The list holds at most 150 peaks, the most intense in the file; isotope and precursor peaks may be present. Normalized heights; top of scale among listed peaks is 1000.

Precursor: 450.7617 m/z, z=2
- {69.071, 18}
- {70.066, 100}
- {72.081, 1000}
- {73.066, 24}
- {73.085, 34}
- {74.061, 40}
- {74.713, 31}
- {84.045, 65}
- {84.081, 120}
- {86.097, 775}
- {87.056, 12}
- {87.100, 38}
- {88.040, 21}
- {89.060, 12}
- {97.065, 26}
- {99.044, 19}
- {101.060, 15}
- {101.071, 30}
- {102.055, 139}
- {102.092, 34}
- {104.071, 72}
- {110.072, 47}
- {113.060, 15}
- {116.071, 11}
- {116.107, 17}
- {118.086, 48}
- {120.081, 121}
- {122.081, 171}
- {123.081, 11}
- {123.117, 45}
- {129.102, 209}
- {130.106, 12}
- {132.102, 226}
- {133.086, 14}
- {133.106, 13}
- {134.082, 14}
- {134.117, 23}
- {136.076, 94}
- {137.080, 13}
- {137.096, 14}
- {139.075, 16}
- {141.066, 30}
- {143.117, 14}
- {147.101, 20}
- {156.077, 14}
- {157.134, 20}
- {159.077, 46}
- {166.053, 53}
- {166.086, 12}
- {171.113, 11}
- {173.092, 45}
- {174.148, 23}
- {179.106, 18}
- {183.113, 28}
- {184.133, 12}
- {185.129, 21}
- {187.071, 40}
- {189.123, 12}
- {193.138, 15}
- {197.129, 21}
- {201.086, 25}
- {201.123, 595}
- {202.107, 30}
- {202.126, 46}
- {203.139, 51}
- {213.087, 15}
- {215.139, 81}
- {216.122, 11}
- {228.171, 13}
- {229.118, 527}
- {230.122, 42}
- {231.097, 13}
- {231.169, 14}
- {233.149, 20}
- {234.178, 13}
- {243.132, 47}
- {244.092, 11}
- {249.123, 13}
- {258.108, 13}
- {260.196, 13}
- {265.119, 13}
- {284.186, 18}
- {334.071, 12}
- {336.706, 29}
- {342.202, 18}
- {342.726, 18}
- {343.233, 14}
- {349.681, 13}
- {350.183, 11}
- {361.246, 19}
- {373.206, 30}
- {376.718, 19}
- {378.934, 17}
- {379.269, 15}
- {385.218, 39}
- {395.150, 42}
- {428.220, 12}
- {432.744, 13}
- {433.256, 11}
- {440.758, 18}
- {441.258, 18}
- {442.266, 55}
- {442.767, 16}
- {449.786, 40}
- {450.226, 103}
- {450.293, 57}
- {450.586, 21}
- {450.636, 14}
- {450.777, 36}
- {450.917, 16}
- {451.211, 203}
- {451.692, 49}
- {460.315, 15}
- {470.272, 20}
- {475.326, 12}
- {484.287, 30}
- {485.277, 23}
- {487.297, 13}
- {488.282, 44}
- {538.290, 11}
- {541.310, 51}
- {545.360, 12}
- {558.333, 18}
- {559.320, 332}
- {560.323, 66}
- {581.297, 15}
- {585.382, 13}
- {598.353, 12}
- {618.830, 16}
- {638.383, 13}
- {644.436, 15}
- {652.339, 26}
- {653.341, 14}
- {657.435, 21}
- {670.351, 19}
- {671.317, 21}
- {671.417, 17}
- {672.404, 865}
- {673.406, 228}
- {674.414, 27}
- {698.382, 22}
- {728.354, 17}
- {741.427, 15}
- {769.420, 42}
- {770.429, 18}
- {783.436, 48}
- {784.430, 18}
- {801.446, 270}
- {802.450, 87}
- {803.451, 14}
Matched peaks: 132.102 y1, 203.139 y2, 488.282 y4, 559.320 y5, 672.404 y6, 336.706 y6++, 801.446 y7, 229.118 b2, 342.202 b3, 698.382 b6, 769.420 b7, 385.218 b7++, 185.129 y2-H2O, 470.272 y4-H2O, 541.310 y5-H2O, 783.436 y7-H2O, 201.123 a2, 741.427 a7, 173.092 int EA-CO, 201.086 int EA, 215.139 int EI-CO, 243.132 int EI, 72.081 Imm-V, 84.045 Imm-E-H2O, 86.097 Imm-L/I, 102.055 Imm-E, 73.085 Imm-V M+1, 87.100 Imm-L/I M+1, 133.106 y1 M+1, 202.126 a2 M+1, 230.122 b2 M+1, 560.323 y5 M+1, 673.406 y6 M+1, 674.414 y6 M+2, 770.429 b7 M+1, 802.450 y7 M+1, 803.451 y7 M+2
Rank 1: VEIAREAL (0.99)
Modifications: none | Theoretical neutral mass: 899.5076 Da | Precursor mass error: +1.3 ppm | Cleavages seen: 6 of 7 | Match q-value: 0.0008 | Protein match: DnaJ homolog subfamily B member 14 (DNAJB14, Q8TBM8) | Order not fixed by the main ion series: R5-E6

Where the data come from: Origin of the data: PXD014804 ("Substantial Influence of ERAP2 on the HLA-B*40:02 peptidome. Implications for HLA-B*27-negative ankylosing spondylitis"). Derived from Homo sapiens. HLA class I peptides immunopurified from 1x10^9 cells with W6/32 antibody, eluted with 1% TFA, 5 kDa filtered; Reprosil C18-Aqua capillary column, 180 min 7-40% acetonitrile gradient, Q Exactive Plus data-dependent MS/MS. Experimental condition: strain: HMy2.C1R transfected with HLA-B*40:02; material: B lymphoblastoid cells; extract: HLA class I-bound peptides (W6/32 immunoaffinity, acid elution). Was there a digestion step? No, the peptides were measured without protease treatment. These are HCD spectra.